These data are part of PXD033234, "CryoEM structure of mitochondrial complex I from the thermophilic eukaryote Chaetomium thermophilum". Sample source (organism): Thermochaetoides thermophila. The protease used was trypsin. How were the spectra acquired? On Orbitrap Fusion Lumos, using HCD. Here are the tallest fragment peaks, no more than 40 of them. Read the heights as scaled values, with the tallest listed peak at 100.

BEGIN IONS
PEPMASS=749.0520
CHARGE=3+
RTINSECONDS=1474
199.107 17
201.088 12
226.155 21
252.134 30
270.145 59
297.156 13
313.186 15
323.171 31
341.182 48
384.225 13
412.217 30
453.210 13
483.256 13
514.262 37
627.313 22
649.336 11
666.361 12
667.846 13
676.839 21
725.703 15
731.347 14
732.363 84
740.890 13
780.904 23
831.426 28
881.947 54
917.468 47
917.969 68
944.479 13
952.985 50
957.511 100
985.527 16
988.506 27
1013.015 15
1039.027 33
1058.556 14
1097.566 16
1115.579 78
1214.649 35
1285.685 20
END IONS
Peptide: APTAAATTSSTAVGTPKPAQSSSR
Assignment confidence: high
Mods: none
Chemical formula: C92H157N29O36
Calculated mass: 2244.1346 Da
Precursor error: -0.2 ppm
Matched intensity: 82%
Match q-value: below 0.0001
Protein's organism: Chaetomium thermophilum
Order not shown by the fragments: A1-P2, S9-T11, P16-K17, P18-R24
Explained peaks: 732.36 is y7, 957.51 is y9, 1058.56 is y10, 1115.58 is y11, 1214.65 is y12, 1285.69 is y13, 780.90 is y16 2+, 831.43 is y17 2+, 881.95 is y18 2+, 917.47 is y19 2+, 952.99 is y20 2+, 988.51 is y21 2+, 1039.03 is y22 2+, 270.15 is b3, 341.18 is b4, 412.22 is b5, 483.26 is b6, 1097.57 is y11-H2O, 944.48 is y20-NH3 2+, 252.13 is b3-H2O, 323.17 is b4-H2O, 313.19 is a4, 384.23 is a5, 199.11 is internal-PT, 226.16 is internal-PK, 297.16 is internal-PAQ, 917.97 is y19 2+ isotope